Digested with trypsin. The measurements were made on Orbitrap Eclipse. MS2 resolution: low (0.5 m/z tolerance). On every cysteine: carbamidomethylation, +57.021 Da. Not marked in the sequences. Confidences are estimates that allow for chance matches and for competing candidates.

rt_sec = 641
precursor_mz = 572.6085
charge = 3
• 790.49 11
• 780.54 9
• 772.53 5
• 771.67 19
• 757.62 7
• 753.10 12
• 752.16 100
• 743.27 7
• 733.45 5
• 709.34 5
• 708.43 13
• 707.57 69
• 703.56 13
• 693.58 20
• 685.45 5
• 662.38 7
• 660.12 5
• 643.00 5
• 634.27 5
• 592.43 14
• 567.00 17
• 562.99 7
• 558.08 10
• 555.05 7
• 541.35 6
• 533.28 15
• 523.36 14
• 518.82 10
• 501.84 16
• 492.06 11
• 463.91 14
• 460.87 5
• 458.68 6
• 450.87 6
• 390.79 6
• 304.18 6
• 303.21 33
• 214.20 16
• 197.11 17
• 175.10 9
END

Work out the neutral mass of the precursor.
The expression (m/z − 1.00728) × 3 evaluates to 1714.804 Da.

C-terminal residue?
R (arginine).

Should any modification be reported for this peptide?
No, none.

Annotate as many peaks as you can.
175.10 [y1 +R] | 303.21 [y2 +Q] | 533.28 [y4 +TE] | 662.38 [y5 +E] | 733.45 [y6 +A] | 790.49 [y7 +G] | 660.12 [y12^2+] | 703.56 [y13^2+ +S] | 752.16 [y14^2+ +P] | 501.84 [y14^3+] | 214.20 [b2 +GR] | 463.91 [b9^2+] | 592.43 [b12^2+ +GAE] | 643.00 [b13^2+ +T] | 707.57 [b14^2+ +E] | 771.67 [b15^2+ +Q] | 197.11 [b2-17] | 518.82 [b11-18^2+] | 567.00 [prec-18^3+]

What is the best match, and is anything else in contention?
GRPSGGREEGAETEQR
How sure: 0.99